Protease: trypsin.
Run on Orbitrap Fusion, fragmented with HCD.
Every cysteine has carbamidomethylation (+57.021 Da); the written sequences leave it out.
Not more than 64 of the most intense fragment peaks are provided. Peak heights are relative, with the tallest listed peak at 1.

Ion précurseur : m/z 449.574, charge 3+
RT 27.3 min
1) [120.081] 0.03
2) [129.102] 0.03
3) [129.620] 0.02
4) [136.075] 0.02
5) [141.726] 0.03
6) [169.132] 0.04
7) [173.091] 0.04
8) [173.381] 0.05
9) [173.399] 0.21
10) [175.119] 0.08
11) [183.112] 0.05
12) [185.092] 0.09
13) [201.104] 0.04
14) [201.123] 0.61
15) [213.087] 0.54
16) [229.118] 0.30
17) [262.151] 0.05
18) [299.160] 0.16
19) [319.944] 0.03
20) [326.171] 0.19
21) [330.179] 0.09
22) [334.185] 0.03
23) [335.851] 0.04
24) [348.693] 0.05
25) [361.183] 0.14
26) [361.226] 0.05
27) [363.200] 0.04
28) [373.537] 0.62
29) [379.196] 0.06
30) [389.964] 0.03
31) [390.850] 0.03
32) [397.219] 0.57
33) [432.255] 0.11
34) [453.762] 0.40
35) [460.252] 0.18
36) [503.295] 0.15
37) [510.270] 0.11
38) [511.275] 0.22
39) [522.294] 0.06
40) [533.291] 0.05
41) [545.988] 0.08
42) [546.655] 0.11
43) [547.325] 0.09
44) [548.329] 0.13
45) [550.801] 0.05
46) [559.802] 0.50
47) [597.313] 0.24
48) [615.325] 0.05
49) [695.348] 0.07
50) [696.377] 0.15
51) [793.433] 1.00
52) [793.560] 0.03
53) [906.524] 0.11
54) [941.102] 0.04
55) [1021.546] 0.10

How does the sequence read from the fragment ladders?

Precursor record: m/z 449.574 | charge 3+ | neutral mass 1345.700 Da.

y ions in order from the C-terminus, measured from water plus a proton (19.018):
y1 175.119: +156.101 = R
y? 361.183: +186.064 = possibly W, or A + D, or E + G (order not shown)
y? 460.252: +99.069 = V
y? 597.313: +137.061 = H
y? 696.377: +99.064 = V
y? 793.433: +97.056 = P
y? 906.524: +113.091 = L/I
y? 1021.546: +115.022 = D
Remaining mass between the last y ion and MH+: 325.16 = an open gap

b series, reading in from the N-terminus, initial value a proton (1.007):
b2 229.118: +228.111 = possibly D + L/I, or E + V, or M + P (order not shown)
b3 326.171: +97.053 = P

That gives <gap 228.111>PDLPVHV<gap 186.064>R; these steps do not settle the rest. Leu and Ile weigh the same, so both are written L.

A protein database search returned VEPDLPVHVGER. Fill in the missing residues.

228.111 = VE (calculated 228.111)
186.064 = GE (calculated 186.064)
Whole peptide: calculated 1345.699 Da, measured 1345.700.

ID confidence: 99%
Ions assigned: 793.433 -> y7, 373.537 -> y10^3, 201.123 -> a2, 397.219 -> y7^2, 213.087 -> int. PD, 559.802 -> y10^2, 453.762 -> y8^2, 229.118 -> b2, 597.313 -> y5, 511.275 -> y9^2, 326.171 -> b3, 460.252 -> y4, 299.160 -> y5^2, 696.377 -> y6, 361.183 -> y3, 906.524 -> y8, 1021.546 -> y9, 185.092 -> int. PD-CO, 175.119 -> y1, 522.294 -> int. PDLPV, 348.693 -> y6^2, 550.801 -> y10-H2O^2, 615.325 -> y11-H2O^2, 334.185 -> int. PVH